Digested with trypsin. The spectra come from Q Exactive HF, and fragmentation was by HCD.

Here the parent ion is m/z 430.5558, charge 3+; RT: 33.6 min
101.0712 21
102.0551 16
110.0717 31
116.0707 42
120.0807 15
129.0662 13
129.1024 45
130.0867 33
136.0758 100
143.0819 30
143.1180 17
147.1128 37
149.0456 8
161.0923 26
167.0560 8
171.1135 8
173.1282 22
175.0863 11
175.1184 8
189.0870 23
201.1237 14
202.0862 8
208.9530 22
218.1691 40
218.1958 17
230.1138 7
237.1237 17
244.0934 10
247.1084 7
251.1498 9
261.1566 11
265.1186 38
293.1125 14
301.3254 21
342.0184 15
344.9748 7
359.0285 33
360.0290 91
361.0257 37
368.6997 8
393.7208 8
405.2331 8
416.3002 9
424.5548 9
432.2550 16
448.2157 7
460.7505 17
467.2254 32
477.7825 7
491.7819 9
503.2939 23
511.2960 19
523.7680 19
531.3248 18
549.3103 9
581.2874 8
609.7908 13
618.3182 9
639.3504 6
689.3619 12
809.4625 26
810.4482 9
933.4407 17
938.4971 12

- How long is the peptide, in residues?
  It has 11 residues.

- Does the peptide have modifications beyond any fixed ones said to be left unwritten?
  No, nothing to report.

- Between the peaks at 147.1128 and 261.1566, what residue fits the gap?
  Taking the difference yields 114.0438, in agreement with asparagine (N), residue mass 114.0429.

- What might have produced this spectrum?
  STYEGLQHLNK
Confidence: 0.99

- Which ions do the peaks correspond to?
  y1 at 147.1128; y2 at 261.1566; y4 at 511.2960; y5 at 639.3504; y7 at 809.4625; y7(2+) at 405.2331; y8 at 938.4971; b2 at 189.0870; y1-18 at 129.1024; y1-17 at 130.0867; y8-18(2+) at 460.7505; a2 at 161.0923; prec-18(3+) at 424.5548; imm. Q at 101.0712; imm. E at 102.0551; imm. H at 110.0717; imm. Y at 136.0758

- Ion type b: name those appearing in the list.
  b2.